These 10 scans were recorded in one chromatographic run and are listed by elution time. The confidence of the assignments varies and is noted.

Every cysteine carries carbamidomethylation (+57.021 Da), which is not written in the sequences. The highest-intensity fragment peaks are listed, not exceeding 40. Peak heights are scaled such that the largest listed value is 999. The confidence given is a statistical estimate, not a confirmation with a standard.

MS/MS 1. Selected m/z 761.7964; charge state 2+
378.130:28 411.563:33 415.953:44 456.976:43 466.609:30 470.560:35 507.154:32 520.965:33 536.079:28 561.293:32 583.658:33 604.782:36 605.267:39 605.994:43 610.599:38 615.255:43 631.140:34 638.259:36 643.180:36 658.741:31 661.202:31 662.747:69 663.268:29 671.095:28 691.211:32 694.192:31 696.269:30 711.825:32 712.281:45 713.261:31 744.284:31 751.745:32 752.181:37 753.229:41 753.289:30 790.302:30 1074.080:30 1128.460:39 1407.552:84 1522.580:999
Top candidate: KRDAEDDGEEEDD [weak, 60%]
Fragment annotation: y4 507.15, b10-NH3 1128.46, precursor-NH3^2 753.29, precursor 1522.58

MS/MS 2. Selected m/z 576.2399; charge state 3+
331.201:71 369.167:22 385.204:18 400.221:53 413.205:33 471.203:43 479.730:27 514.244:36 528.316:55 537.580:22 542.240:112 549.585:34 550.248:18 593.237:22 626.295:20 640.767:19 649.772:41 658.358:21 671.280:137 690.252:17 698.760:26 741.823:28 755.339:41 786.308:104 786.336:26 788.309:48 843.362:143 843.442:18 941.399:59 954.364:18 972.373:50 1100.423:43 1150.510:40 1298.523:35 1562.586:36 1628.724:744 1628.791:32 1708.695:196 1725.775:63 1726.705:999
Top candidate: FRY[+79.9663]KEHEDGYM[+15.9949]R [weak, 55%]
Fragment annotation: y4 542.24, y6 786.31, b6 941.40, b6^2 471.20, b8^2 593.24, b5-H2O 786.34, precursor 1726.71

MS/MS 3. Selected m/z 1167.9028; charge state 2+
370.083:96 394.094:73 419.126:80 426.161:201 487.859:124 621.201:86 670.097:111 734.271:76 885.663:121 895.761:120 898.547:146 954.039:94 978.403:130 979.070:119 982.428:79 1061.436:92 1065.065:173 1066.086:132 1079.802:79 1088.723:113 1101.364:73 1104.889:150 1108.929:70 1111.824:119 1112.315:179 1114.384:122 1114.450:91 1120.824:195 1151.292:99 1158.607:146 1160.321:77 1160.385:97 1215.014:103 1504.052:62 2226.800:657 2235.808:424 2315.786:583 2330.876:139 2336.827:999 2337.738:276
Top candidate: no reliable match

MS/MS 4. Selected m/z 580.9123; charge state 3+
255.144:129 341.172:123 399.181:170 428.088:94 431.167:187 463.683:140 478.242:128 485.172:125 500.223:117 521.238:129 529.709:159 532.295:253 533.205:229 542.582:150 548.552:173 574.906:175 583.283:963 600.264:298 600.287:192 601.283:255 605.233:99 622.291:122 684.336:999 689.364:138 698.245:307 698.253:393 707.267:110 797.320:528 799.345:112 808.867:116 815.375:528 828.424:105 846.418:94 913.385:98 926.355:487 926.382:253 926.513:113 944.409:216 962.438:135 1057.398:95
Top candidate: SRAS[+79.9663]TDVEMTSSAYR [weak, 45%]; else S[+79.9663]RASTDVEMTSSAYR [very weak, 30%]; else SRAST[+79.9663]DVEMTSSAYR [very weak, 10%]
Positional isomers that this scan does not fully resolve.
Fragment annotation under the best match: y5 583.28, y6 684.34, y7 815.38, y8 944.41, b6 698.25, b7 797.32, b8 926.36, b8^2 463.68, b9 1057.40, y4-H2O 478.24, y7-H2O^2 399.18, b6-H3PO4 600.26, precursor-H2O^3 574.91

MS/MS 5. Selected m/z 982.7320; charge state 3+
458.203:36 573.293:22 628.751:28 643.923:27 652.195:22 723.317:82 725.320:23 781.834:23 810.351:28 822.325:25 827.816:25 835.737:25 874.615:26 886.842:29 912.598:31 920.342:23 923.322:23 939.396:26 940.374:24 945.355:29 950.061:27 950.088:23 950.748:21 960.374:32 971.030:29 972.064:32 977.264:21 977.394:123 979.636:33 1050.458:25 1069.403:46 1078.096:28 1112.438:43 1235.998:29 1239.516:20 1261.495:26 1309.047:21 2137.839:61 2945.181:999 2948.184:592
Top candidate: ENTMAENEAGKEEQEGMEESPQS[+79.9663]VGR [weak, 60%]
Fragment annotation: y6 723.32, y7 810.35, y8 939.40, y11^2 628.75, y22^2 1236.00, b20^2 1112.44, b24-H3PO4^2 1309.05, precursor-H3PO4^3 950.06

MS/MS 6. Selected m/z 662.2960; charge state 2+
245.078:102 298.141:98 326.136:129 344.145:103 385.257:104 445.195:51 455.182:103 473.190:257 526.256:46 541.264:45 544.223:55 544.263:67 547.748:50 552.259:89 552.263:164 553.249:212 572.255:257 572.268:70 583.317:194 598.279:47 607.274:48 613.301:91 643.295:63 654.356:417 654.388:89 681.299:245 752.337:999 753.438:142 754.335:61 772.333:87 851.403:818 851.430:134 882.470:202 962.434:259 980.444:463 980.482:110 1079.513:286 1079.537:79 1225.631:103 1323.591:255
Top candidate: EDVEVAES[+79.9663]PLR [very strong, 99%]
Mods: phosphorylation on S8
Matched intensity: 81%
Backbone bonds with an ion: 7 of 10
Fragment annotation: y3 385.26, y4 552.26, y5 681.30, y6 752.34, y7 851.40, y8 980.44, y9 1079.51, b2 245.08, b3 344.15, b4 473.19, b5 572.26, b6 643.30, b7 772.33, y5-H3PO4 583.32, y6-H3PO4 654.36, y7-H3PO4 753.44, y8-H3PO4 882.47, y8-H2O 962.43, b3-H2O 326.14, b4-H2O 455.18, b7-H2O 754.34, a4 445.20, a5 544.26, precursor-H3PO4^2 613.30, precursor 1323.59

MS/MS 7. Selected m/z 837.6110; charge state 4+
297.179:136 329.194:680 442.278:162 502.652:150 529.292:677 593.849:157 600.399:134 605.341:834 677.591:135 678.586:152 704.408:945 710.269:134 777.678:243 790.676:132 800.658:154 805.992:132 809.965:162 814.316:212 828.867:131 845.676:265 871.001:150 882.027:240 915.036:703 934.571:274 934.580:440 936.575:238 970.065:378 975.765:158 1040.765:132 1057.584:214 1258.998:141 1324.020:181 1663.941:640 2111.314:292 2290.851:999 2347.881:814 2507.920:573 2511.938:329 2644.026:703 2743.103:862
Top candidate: RRTCET[+79.9663]GEPMEAESGDTSSEGPAQVYLPGR [very weak, 20%]; else RRT[+79.9663]CETGEPMEAESGDTSSEGPAQVYLPGR [very weak, 20%]; else RRTCETGEPMEAESGDTS[+79.9663]SEGPAQVYLPGR [very weak, 5%]
Positional isomers that this scan does not fully resolve.
Fragment annotation under the best match: y3 329.19, y4 442.28, y5 605.34, y6 704.41, y10 1057.58, y10^2 529.29, b13^2 814.32, b20 2290.85, b21 2347.88, b24 2644.03, b25 2743.10, b25^3 915.04

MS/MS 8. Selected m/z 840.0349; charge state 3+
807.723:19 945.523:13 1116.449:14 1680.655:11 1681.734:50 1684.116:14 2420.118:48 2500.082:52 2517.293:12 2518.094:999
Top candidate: VQRPKEES[+79.9663]SEDENEVS[+79.9663]NILR [very weak, 25%]; else VQRPKEESS[+79.9663]EDENEVS[+79.9663]NILR [very weak, 25%]; else VQRPKEES[+79.9663]S[+79.9663]EDENEVSNILR [very weak, 10%]
Positional isomers that this scan does not fully resolve.
Fragment annotation under the best match: precursor 2518.09

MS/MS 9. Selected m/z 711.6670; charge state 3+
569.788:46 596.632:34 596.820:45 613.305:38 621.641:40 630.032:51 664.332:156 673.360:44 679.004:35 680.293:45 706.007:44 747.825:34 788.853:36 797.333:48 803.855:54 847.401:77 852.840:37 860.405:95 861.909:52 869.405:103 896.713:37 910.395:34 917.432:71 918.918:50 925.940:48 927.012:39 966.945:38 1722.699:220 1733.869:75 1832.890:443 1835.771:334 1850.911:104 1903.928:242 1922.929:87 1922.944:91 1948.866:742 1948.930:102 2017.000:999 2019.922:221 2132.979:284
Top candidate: IALLEEENSRPHTNETS[+79.9663]L [weak, 45%]; else IALLEEENSRPHTNET[+79.9663]SL [very weak, 20%]; else IALLEEENS[+79.9663]RPHTNETSL [very weak, 15%]; else IALLEEENSRPHT[+79.9663]NETSL [very weak, 10%]
Positional isomers that this scan does not fully resolve.
Fragment annotation under the best match: y13^2 797.33, y14 1722.70, y15 1835.77, y16 1948.87, y17 2019.92, b15 1733.87, y14-H2O^2 852.84, y15-H3PO4^2 869.41, y16-H3PO4 1850.91, y16-H3PO4^2 925.94, b10-NH3^2 569.79, b17-H3PO4 1903.93, precursor-H3PO4^3 679.00, precursor 2132.98

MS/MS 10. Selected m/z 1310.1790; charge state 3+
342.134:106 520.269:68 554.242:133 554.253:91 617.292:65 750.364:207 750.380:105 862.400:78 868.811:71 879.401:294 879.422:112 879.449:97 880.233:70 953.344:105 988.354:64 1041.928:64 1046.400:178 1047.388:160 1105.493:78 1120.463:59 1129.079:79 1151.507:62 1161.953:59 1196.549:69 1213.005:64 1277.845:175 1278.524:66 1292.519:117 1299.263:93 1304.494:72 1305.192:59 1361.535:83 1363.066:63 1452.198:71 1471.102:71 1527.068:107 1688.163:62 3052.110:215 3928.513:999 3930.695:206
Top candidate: EETPPPVEPEEEEDTEDAGLDDWEAMAS[+79.9663]DEETEK [very weak, 30%]; else EETPPPVEPEEEEDTEDAGLDDWEAMASDEET[+79.9663]EK [very weak, 25%]
Positional isomers that this scan does not fully resolve.
Fragment annotation under the best match: y8 988.35, y16^2 953.34, y18^2 1046.40, y29^2 1688.16, b5 554.24, b7 750.36, b8 879.40, b10 1105.49, b3-H2O 342.13, precursor-NH3^3 1304.49, precursor 3928.51

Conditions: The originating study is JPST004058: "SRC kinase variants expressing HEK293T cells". This one is from Homo sapiens. Proteins were cut into peptides with trypsin.